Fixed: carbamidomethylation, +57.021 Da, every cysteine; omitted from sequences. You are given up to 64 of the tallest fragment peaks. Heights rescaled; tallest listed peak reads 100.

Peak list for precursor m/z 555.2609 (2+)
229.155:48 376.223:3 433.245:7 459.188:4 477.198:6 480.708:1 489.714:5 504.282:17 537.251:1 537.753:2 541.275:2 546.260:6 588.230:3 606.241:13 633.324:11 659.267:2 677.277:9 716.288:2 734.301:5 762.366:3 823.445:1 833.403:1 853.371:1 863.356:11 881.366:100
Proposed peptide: EFAEEAGFPL
Reliability: secure
Competing matches: nothing close
Mods: none
Elemental formula: C52H72N10O17
Theoretical neutral mass: 1108.5077 Da
Mass error: -0.4 ppm
Cleavages seen: 7 of 9
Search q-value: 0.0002
Organism: Staphylococcus aureus
Termini: one end was not made by the enzyme
Order not fixed by the main ion series: E1-F2, P9-L10
Fragment assignments:
229.155 48 y2
376.223 3 y3
433.245 7 y4
459.188 4 b4-H2O
477.198 6 b4
480.708 1 n/a
489.714 5 n/a
504.282 17 y5
537.251 1 n/a
537.753 2 n/a
541.275 2 n/a
546.260 6 prec-H2O(2+)
588.230 3 b5-H2O
606.241 13 b5
633.324 11 y6
659.267 2 b6-H2O
677.277 9 b6
716.288 2 b7-H2O
734.301 5 b7
762.366 3 y7
823.445 1 n/a
833.403 1 y8
853.371 1 a8
863.356 11 b8-H2O
881.366 100 b8

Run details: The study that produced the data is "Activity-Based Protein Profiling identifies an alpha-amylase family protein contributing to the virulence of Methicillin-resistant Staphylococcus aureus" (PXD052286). In terms of species, the sample is from Staphylococcus aureus. Live cells labelled with biotinylated probes (2 µM) or DMSO, lysed in RIPA, streptavidin enrichment, on-bead trypsin digestion, C18 cleanup; nanoLC C18 60 min gradient, Orbitrap Exploris 480 DDA Top20; Proteome Discoverer 2.5. Digestion protease: trypsin. The fragments were produced by CID.